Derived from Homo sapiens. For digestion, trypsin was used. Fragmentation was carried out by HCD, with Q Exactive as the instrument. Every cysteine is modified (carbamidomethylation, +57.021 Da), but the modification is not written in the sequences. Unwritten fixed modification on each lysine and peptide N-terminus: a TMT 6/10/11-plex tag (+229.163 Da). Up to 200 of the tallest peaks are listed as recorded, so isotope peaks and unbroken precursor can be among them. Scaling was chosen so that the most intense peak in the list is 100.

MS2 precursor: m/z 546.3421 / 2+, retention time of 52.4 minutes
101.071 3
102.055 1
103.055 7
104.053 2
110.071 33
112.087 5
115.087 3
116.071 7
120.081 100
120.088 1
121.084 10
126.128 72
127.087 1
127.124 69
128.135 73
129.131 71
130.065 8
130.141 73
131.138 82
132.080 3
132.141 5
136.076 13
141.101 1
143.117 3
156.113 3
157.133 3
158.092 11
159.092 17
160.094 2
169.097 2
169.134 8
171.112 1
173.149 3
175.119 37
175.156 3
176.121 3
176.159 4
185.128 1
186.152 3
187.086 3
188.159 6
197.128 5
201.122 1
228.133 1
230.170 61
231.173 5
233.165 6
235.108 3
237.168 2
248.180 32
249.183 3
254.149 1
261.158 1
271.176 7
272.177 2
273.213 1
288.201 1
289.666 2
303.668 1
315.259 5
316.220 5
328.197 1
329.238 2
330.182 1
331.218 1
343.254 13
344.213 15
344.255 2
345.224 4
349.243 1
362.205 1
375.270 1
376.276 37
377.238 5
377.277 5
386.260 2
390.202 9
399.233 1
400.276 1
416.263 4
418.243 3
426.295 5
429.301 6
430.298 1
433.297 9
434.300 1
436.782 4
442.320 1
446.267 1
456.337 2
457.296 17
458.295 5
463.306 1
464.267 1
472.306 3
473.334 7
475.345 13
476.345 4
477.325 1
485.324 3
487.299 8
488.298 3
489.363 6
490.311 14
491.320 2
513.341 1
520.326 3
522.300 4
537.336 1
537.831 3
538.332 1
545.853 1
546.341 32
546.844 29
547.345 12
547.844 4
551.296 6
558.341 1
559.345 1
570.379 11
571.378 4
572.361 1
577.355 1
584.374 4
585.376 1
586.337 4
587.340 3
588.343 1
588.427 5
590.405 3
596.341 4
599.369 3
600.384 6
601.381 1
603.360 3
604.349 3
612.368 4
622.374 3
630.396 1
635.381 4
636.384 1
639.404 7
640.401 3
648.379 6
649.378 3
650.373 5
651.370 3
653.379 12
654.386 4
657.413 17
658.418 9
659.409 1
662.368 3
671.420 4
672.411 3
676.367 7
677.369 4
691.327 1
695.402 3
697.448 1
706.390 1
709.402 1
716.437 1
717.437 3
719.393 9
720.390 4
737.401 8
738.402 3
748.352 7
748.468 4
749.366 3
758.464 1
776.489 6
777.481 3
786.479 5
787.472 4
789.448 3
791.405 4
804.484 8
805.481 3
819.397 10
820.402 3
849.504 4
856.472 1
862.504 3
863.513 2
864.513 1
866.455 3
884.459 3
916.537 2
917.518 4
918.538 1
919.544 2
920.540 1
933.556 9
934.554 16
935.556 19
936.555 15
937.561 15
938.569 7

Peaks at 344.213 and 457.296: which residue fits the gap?
The spacing comes out at 113.083. That corresponds to leucine or isoleucine (L/I), residue mass 113.084.

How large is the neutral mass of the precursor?
1090.670 Da; that is (m/z − 1.00728) times 2.

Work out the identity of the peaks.
112.087,imm(R-NH3)
120.081,imm(F)
121.084,imm(F) iso1
126.128,tag reporter
127.124,tag reporter
128.135,tag reporter
129.131,tag reporter
130.141,tag reporter
131.138,tag reporter
132.141,tag reporter iso1
158.092,y1-NH3
175.119,y1
176.121,y1 iso1
230.170,tag ion
231.173,tag ion iso1
271.176,y2-NH3
272.177,y2-NH3 iso1
288.201,y2
316.220,a1
344.213,b1
418.243,y3-NH3
429.301,a2
457.296,b2
522.300,y4
537.336,prec-H2O++
537.831,prec-NH3++
538.332,prec-NH3++ iso1
546.341,prec++
546.844,prec++ iso1
547.345,prec++ iso2
547.844,prec++ iso3
570.379,b3
571.378,b3 iso1
635.381,y5
636.384,y5 iso1
639.404,b4-H2O
657.413,b4
658.418,b4 iso1
748.468,y6
776.489,a5
786.479,b5-H2O
804.484,b5
805.481,b5 iso1

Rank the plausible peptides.
NLLSFLR
Posterior probability: 90%

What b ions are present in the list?
b1, b2, b3, b4 and b5.